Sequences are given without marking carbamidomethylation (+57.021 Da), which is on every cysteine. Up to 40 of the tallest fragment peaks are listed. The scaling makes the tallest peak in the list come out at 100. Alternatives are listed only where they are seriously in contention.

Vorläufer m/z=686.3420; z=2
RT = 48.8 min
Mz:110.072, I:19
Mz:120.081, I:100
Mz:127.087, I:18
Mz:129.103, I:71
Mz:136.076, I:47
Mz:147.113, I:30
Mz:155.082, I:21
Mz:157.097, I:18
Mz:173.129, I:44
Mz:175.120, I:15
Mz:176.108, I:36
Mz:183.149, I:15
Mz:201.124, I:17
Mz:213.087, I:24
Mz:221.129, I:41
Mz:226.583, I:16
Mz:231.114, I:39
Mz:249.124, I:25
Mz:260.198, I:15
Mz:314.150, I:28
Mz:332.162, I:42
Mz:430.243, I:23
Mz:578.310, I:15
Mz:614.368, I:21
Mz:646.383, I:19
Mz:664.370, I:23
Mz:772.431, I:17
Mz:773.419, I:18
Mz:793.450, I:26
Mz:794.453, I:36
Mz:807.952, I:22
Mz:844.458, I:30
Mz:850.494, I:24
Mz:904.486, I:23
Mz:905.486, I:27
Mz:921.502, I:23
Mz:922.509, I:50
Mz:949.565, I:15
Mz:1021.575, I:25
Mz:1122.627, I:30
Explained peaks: 844.46: y8; 773.42: y7; 175.12: y1; 578.31: y11(2+)
Peptide: TDPN[Deamidated]VADAVAELR (low)
Precursor neutral mass: 1370.669 Da

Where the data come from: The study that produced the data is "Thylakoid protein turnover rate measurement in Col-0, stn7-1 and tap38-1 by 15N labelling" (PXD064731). The sample derives from Arabidopsis thaliana. Sample details: strain: Col-0; genotype: wild type; treatment: 15N metabolic labelling. The sample was digested using trypsin. Measured on Orbitrap Exploris 240 (HCD).